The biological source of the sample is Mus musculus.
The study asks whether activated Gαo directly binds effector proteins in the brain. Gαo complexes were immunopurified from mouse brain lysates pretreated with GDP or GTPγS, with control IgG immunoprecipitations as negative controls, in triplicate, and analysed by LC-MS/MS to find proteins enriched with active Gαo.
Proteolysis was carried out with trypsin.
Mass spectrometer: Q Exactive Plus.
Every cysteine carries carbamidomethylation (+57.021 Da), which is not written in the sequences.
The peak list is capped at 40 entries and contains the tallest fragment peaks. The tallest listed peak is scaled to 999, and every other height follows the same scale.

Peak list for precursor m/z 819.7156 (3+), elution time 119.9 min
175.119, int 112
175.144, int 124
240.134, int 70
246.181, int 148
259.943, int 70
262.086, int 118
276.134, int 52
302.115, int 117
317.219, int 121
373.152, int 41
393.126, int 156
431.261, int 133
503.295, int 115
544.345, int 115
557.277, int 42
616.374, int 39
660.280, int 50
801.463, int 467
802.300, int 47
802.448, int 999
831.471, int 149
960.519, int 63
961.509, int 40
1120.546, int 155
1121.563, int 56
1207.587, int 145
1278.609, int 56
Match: TCMIATISPGM[Oxidation]ASCENTLNTLR (90%)
PTMs: oxidation on M11
Molecular formula: C98H169N29O36S4
Theoretical neutral mass: 2456.1168 Da
Mass error: +3.3 ppm
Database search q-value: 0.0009
From protein: Kinesin-like protein KIF2A (Kif2a, P28740)
Position in protein: 523-544
Species: Mus musculus
Neutral mass: 2456.125 Da
Residues the ladder does not order: T1-C2, I4-M11, N16-T17, N19-L21
Matched peaks:
175.119, int 112 "y1"
175.144, int 124 "?"
240.134, int 70 "?"
246.181, int 148 "?"
259.943, int 70 "?"
262.086, int 118 "b2"
276.134, int 52 "?"
302.115, int 117 "int PGM[Oxidation]"
317.219, int 121 "?"
373.152, int 41 "int PGM[Oxidation]A"
393.126, int 156 "b3"
431.261, int 133 "?"
503.295, int 115 "y4"
544.345, int 115 "?"
557.277, int 42 "?"
616.374, int 39 "y5"
660.280, int 50 "b6-18"
801.463, int 467 "?"
802.300, int 47 "?"
802.448, int 999 "?"
831.471, int 149 "y7"
960.519, int 63 "y8"
961.509, int 40 "?"
1120.546, int 155 "y9"
1121.563, int 56 "?"
1207.587, int 145 "y10"
1278.609, int 56 "y11"